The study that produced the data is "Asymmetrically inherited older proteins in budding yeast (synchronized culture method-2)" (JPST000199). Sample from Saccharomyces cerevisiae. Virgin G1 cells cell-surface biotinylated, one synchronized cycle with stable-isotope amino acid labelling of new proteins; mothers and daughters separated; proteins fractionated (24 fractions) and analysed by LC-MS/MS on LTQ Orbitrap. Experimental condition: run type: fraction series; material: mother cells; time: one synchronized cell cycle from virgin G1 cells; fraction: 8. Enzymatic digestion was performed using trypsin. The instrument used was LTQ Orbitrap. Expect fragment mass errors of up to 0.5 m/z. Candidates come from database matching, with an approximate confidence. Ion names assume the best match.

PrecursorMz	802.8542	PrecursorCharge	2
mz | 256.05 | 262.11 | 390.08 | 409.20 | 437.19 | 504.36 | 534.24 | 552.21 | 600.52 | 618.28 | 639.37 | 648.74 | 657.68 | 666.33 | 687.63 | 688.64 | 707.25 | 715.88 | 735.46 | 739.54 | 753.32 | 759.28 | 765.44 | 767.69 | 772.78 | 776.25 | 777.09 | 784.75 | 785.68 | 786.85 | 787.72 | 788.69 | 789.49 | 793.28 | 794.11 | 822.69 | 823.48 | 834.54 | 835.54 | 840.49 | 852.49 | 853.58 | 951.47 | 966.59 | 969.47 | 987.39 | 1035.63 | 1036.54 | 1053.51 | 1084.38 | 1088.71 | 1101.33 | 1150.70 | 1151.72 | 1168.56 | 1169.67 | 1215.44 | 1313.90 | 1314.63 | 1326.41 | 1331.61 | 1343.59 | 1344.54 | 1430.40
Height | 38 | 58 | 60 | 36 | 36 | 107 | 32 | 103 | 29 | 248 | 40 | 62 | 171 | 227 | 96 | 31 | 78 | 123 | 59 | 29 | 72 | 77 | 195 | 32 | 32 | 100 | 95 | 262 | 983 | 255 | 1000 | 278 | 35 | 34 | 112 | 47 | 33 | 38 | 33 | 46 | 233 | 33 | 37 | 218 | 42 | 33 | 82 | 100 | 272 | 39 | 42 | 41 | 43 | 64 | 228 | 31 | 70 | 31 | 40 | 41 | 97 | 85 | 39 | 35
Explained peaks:
m/z 262.11: y2
m/z 409.20: a4
m/z 437.19: b4
m/z 504.36: y5
m/z 534.24: b5-H2O
m/z 552.21: b5
m/z 618.28: y6
m/z 639.37: b6
m/z 666.33: y12++
m/z 715.88: y13++
m/z 735.46: b7-H2O
m/z 753.32: b7
m/z 765.44: y7
m/z 794.11: p-H2O++
m/z 834.54: y8-H2O
m/z 840.49: b8
m/z 852.49: y8
m/z 853.58: y8 iso1
m/z 966.59: y9
m/z 969.47: b9-H2O
m/z 987.39: b9
m/z 1036.54: y10-NH3
m/z 1053.51: y10
m/z 1084.38: b10-NH3
m/z 1168.56: y11
m/z 1169.67: y11 iso1
m/z 1215.44: b11
m/z 1314.63: y12-NH3
m/z 1331.61: y12
m/z 1343.59: b13
m/z 1344.54: b13 iso1
Peptide: SSVYDSNSFNNGASR
Confidence: high
Modified residues: none
Error: +4.7 ppm
Matched intensity: 42%
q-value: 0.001
Taxon: Saccharomyces cerevisiae
Measured neutral mass: 1603.694 Da
Residues whose order the peaks leave open: G12-A13, S14-R15